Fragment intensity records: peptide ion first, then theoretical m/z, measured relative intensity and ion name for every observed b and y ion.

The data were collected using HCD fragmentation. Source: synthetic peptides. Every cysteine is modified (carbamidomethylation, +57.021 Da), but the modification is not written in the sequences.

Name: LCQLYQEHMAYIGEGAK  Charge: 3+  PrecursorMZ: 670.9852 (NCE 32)
147.113 100 y1
218.150 25 y2
274.122 97 b2
275.171 61 y3
402.181 74 b3
404.214 16 y4
461.235 91 y5
538.763 38 y10^2
574.320 41 y6
667.314 25 y12^2
737.383 62 y7
748.846 85 y13^2
805.388 87 y14^2
806.387 35 b6
808.420 78 y8
869.417 36 y15^2
939.460 83 y9
949.432 75 y16^2
1076.519 70 y10
1205.562 42 y11
1496.684 17 y13

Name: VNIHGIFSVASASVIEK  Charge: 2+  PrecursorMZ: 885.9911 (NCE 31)
147.113 25 y1
214.119 55 b2
276.155 37 y2
327.203 8 b3
389.239 42 y3
434.737 2 b8^2
464.262 47 b4
484.272 6 b9^2
488.308 14 y4
519.790 12 b10^2
521.283 58 b5
563.306 11 b11^2
569.311 1 y11^2
575.340 26 y5
598.825 4 b12^2
634.367 53 b6
642.341 11 b13^2
646.377 11 y6
654.364 1 y13^2
722.893 100 y14^2
733.409 26 y7
779.435 14 y15^2
781.436 25 b7
804.446 28 y8
836.457 9 y16^2
868.468 12 b8
903.515 11 y9
967.536 16 b9
990.547 35 y10
1038.573 35 b10
1125.605 8 b11
1137.615 68 y11
1196.642 9 b12
1250.699 22 y12
1283.674 16 b13
1307.721 85 y13
1382.743 8 b14
1444.779 25 y14
1495.827 9 b15
1557.864 2 y15
1624.869 5 b16

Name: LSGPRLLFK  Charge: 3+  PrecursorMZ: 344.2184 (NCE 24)
147.113 7 y1
201.123 2 b2
294.181 5 y2
387.255 2 y6^2
415.766 25 y7^2
459.282 100 y8^2
624.383 7 b6

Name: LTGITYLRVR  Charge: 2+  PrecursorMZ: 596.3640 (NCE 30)
175.119 100 y1
215.139 66 b2
272.160 34 b3
274.187 9 y2
404.245 12 y6^2
430.288 8 y3
460.787 10 y7^2
489.298 48 y8^2
539.822 83 y9^2
543.373 8 y4
706.436 14 y5
807.484 60 y6
918.541 34 b8
977.589 37 y8
1017.609 29 b9

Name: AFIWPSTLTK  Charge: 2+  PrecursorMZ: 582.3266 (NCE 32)
147.113 3 y1
219.113 48 b2
248.160 3 y2
323.692 2 y6^2
332.197 14 b3
361.245 4 y3
416.732 2 y7^2
462.292 3 y4
518.276 9 b4
549.324 4 y5
646.377 100 y6
832.456 54 y7
945.540 14 y8

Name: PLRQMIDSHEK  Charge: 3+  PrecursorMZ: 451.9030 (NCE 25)
147.113 27 y1
211.144 6 b2
248.156 8 b4^2
250.627 6 y4^2
276.155 13 y2
308.140 5 y5^2
313.676 47 b5^2
364.682 5 y6^2
367.245 3 b3
370.218 26 b6^2
413.214 7 y3
427.731 26 b7^2
471.247 4 b8^2
495.304 11 b4
500.246 33 y4
539.777 12 b9^2
572.282 37 y9^2
604.298 34 b10^2
615.273 100 y5
626.344 49 b5
628.824 90 y10^2
728.357 27 y6
739.428 4 b6
854.455 13 b7
941.487 13 b8

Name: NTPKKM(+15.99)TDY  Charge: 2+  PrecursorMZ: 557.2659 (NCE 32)
182.081 27 y1
216.098 48 b2
297.108 10 y2
398.156 2 y3
401.194 2 y6^2
409.215 2 b7^2
449.721 89 y7^2
466.729 27 b8^2
500.244 17 y8^2
545.191 3 y4
569.341 3 b5
673.286 14 y5
716.376 2 b6
801.381 8 y6
817.424 4 b7
898.434 100 y7
999.482 2 y8

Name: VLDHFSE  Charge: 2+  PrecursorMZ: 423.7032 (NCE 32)
148.060 84 y1
213.160 25 b2
235.092 40 y2
382.161 45 y3
465.246 34 b4
519.220 71 y4
612.314 15 b5
634.247 83 y5
699.346 8 b6
747.331 100 y6

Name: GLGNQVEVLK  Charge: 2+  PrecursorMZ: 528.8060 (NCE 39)
147.113 100 y1
171.113 90 b2
228.134 29 b3
260.197 93 y2
342.177 16 b4
359.265 63 y3
470.236 2 b5
488.308 88 y4
587.376 63 y5
715.435 23 y6
829.478 14 y7
886.499 74 y8

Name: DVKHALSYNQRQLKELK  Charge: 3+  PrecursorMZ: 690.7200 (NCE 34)
147.113 73 y1
215.103 10 b2
260.197 66 y2
343.198 4 b3
389.239 17 y3
480.257 8 b4
517.334 11 y4
551.294 19 b5
630.419 3 y5
660.375 5 y10^2
664.378 8 b6
703.891 14 y11^2
720.871 7 b12^2
751.410 9 b7
760.433 39 y12^2
777.413 16 b13^2
795.952 92 y13^2
841.460 10 b14^2
864.481 100 y14^2
905.982 15 b15^2
928.529 12 y15^2
962.524 4 b16^2
1156.680 5 y9
1406.775 3 y11
1519.859 5 y12

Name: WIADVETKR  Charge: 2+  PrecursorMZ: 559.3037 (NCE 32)
175.119 14 y1
300.171 10 b2
303.214 1 y2
404.262 6 y3
409.722 5 y7^2
466.264 3 y8^2
533.304 10 y4
632.373 23 y5
747.400 18 y6
818.437 100 y7
931.521 19 y8

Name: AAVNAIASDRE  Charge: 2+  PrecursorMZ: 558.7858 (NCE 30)
143.081 17 b2
148.060 9 y1
242.150 14 b3
304.162 7 y2
356.193 12 b4
419.188 4 y3
427.230 20 b5
438.215 1 y8^2
487.749 2 y9^2
506.221 29 y4
540.314 3 b6
577.258 100 y5
611.351 1 b7
690.342 69 y6
761.379 40 y7
875.422 60 y8
969.511 1 b10
974.490 9 y9